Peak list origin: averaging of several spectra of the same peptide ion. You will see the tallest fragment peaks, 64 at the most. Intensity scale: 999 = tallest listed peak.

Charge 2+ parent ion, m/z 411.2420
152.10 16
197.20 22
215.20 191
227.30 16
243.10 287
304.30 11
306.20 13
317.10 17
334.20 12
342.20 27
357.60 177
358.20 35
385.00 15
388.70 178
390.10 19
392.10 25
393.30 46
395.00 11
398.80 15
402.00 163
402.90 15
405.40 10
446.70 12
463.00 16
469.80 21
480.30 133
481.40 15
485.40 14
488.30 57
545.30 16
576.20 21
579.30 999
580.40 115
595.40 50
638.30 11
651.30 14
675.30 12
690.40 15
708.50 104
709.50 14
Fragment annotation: 480.30: y4 | 579.30: y5 +V | 708.50: y6 +E | 243.10: b2 +LE | 342.20: b3 +V | 488.30: b4-17 | 215.20: a2 | 402.00: precursor-18(2+) | 481.40: y4+i | 580.40: y5+i | 709.50: y6+i
Likeliest peptide: LEVYVAK
Chance of being right: 0.99
Modifications: none
Molecular formula: C39H64N8O11
Theoretical neutral mass: 820.4695 Da
Matched intensity: 71%
Stretches of unproven order: Y4-K7

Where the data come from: The sample material stems from Schizosaccharomyces pombe. Fragmentation: CID. Fragment m/z values are accurate only to about 0.5.